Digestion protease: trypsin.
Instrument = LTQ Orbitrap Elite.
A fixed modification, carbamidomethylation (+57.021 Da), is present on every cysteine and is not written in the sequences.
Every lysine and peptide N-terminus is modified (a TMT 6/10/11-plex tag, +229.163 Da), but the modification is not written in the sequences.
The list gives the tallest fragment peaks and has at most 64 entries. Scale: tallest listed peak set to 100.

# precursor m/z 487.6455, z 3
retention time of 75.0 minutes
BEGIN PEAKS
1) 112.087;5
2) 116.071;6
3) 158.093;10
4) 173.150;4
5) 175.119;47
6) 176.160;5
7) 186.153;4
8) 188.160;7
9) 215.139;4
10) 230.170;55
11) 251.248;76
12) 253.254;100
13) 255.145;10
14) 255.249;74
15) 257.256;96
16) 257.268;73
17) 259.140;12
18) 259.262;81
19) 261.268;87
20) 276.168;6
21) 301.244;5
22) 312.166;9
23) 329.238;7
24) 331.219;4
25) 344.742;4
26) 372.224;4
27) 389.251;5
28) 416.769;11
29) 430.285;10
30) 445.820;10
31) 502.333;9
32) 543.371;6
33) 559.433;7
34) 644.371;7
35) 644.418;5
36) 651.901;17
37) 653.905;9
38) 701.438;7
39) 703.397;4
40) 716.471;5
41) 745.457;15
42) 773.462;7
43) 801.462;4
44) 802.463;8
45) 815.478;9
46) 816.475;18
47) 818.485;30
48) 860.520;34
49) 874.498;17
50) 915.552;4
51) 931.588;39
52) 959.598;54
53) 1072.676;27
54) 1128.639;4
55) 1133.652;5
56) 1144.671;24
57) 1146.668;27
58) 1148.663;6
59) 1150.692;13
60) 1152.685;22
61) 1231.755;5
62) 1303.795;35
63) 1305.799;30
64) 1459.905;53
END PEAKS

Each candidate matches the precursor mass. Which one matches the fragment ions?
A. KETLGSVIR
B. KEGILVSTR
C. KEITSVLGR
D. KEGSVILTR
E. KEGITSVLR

Selected: D, KEGSVILTR. Totals of matched b and y ions: 5 for A, 5 for B, 4 for C, 10 for D and 4 for E.

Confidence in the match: very strong
Fragment annotation: 230.170 -> whole tag, 959.598 -> b5, 175.119 -> y1, 860.520 -> b4, 1072.676 -> b6, 874.498 -> y8, 745.457 -> y7, 259.140 -> y2-NH3, 158.093 -> y1-NH3, 502.333 -> y4, 559.433 -> a1, 276.168 -> y2, 389.251 -> y3, 112.087 -> imm. R-NH3, 716.471 -> b2, 372.224 -> y3-NH3